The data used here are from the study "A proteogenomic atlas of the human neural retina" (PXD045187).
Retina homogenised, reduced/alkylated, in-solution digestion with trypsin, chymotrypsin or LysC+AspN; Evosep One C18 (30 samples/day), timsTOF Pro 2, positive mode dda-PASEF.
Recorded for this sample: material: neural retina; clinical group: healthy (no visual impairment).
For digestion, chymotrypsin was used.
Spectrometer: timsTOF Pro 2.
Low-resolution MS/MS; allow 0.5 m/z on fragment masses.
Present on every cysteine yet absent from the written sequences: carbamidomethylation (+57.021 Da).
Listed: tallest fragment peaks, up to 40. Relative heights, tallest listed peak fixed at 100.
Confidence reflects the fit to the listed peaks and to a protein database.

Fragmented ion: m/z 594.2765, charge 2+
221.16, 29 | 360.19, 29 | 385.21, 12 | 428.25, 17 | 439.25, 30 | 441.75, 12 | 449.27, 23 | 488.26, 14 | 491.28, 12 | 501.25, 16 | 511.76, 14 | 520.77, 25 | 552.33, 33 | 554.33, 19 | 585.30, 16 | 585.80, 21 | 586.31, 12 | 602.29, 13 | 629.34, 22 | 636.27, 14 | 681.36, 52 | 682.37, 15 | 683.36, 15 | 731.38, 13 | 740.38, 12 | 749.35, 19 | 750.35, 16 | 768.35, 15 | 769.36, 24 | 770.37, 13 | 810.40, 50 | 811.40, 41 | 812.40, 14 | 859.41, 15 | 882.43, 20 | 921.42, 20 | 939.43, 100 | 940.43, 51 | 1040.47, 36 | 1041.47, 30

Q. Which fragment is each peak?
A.
m/z 221.16: a2
m/z 360.19: b3-H2O
m/z 439.25: y3
m/z 520.77: y8^2
m/z 552.33: y4
m/z 585.30: parent-H2O^2
m/z 636.27: b5
m/z 681.36: y5
m/z 682.37: y5 isotope
m/z 731.38: b6-H2O
m/z 749.35: b6
m/z 810.40: y6
m/z 859.41: b7-H2O
m/z 921.42: y7-H2O
m/z 939.43: y7
m/z 940.43: y7 isotope
m/z 1040.47: y8
m/z 1041.47: y8 isotope

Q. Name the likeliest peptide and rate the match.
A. FTEEELKEY (prob. 0.99)